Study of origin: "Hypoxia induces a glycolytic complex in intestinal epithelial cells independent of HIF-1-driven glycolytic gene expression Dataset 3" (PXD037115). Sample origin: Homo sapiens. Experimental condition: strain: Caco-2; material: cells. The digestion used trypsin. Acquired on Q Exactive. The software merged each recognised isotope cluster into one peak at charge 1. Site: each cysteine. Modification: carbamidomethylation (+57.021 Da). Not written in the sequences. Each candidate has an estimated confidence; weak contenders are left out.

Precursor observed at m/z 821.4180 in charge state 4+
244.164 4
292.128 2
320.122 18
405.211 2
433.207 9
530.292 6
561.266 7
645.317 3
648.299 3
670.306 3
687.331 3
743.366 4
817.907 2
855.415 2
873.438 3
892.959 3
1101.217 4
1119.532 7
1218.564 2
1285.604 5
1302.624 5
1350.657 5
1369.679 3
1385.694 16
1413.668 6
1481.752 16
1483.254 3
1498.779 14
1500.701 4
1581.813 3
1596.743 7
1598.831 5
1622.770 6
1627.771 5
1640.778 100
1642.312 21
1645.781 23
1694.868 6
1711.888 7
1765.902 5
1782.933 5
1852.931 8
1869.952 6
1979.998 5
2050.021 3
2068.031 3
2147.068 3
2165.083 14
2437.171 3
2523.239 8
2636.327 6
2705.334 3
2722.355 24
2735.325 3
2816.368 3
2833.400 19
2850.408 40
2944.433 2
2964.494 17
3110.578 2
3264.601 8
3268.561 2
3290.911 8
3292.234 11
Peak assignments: 244.164 [y2], 530.292 [y5], 645.317 [y6], 1385.694 [y13], 1498.779 [y14], 1711.888 [y16], 1782.933 [y17], 1869.952 [y18], 2068.031 [y20], 2165.083 [y21], 2523.239 [y24], 2636.327 [y25], 2964.494 [y28], 1302.624 [b12], 1413.668 [b13], 1500.701 [b14], 855.415 [y8-17], 1481.752 [y14-17], 1694.868 [y16-17], 1765.902 [y17-17], 1852.931 [y18-17], 2050.021 [y20-18], 2147.068 [y21-18], 2705.334 [y26-18], 2833.400 [y27-18], 743.366 [b7-17], 1285.604 [b12-17], 2735.325 [b26-18]
Peptide call: NGFIQSLKDDPSQ(-17.03)SANVLGEAQKLNDSQAPK
Reliability: 0.25
Other possibilities: NGFIQSLKDDPSQSAN(-17.03)VLGEAQKLNDSQAPK, probability 0.05; another sequence or form, probability 0.70
These differ only in where the modification sits.